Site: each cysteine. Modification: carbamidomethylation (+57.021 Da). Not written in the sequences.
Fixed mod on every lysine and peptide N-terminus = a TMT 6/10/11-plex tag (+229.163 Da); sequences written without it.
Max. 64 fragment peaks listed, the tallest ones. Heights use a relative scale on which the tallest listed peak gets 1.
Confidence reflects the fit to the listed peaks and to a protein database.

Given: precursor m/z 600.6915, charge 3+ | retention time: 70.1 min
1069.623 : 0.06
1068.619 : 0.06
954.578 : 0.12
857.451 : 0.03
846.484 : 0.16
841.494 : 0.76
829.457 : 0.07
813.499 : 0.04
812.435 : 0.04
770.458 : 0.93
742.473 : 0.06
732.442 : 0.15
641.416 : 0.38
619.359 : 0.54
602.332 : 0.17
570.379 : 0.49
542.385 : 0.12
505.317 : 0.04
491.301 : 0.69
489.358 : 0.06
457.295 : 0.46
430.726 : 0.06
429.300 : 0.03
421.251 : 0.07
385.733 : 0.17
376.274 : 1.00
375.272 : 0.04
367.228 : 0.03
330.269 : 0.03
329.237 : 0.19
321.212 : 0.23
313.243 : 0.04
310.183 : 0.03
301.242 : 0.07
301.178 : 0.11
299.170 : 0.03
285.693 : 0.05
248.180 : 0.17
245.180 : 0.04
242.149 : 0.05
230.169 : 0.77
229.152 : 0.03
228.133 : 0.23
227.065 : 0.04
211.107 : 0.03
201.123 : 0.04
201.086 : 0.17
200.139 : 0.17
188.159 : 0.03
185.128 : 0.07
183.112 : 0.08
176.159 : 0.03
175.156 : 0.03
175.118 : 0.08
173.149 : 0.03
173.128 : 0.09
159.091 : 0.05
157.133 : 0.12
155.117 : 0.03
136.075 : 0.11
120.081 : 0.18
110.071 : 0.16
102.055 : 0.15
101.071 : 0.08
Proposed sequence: VQIAEAINLQDK (99%)
Modifications: only the fixed ones; Elemental formula: C74[13C]8H140N18[15N]2O24; Calculated monoisotopic mass: 1799.0558 Da; Matched intensity: 80%; Backbone bonds with an ion: 11 of 11; Source protein: GTPase-activating protein and VPS9 domain-containing protein 1 (Gapvd1, Q6PAR5); Species: Mus musculus; Neutral mass: 1799.053 Da; Order taken from the database: none
Fragment annotation:
y1	376.274
y2	491.301
y3	619.359
y3²⁺	310.183
y4	732.442
y5	846.484
b1	329.237
b2	457.295
b3	570.379
b4	641.416
b5	770.458
b6	841.494
b7	954.578
b8	1068.619
y3-NH3	602.332
y3-H2O²⁺	301.178
y5-NH3	829.457
a1	301.242
a2	429.300
a3	542.385
a6	813.499
int(IA-CO)	157.133
int(IA)	185.128
int(IN-CO)	200.139
int(AE)	201.086
int(IN)	228.133
int(QI)	242.149
int(AIN)	299.170
immonium Q	101.071
immonium E	102.055
whole tag	230.169
b8 iso1	1069.623

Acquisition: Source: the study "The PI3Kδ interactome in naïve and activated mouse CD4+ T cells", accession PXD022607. Sample species: Mus musculus. Recorded for this sample: material: CD4+ T cell blasts; extract: streptavidin affinity purification; mixed: p110δ-AviTag vs control pull-down, unstimulated vs TCR-stimulated. Proteolysis was carried out with trypsin. Mass spectrometer Q Exactive Plus, fragmentation HCD.